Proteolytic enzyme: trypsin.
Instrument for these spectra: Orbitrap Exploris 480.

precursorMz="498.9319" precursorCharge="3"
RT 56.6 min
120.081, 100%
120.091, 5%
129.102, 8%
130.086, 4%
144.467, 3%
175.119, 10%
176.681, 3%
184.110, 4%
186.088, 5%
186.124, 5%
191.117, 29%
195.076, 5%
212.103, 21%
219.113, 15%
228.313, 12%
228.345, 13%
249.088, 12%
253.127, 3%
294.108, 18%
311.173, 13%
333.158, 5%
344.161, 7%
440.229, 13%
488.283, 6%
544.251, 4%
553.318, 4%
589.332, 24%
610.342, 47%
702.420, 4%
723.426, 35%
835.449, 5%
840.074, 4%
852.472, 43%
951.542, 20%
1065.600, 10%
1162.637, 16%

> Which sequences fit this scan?
- FANPNVEIGIQHR, 99%

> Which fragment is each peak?
175.119 [y1], 553.318 [y4], 610.342 [y5], 723.426 [y6], 852.472 [y7], 951.542 [y8], 1065.600 [y9], 1162.637 [y10], 219.113 [b2], 333.158 [b3], 544.251 [b5], 835.449 [y7-NH3], 191.117 [a2], 184.110 [int(NP-CO)], 186.088 [int(AN)], 212.103 [int(NP)], 311.173 [int(PNV)], 120.081 [immonium F]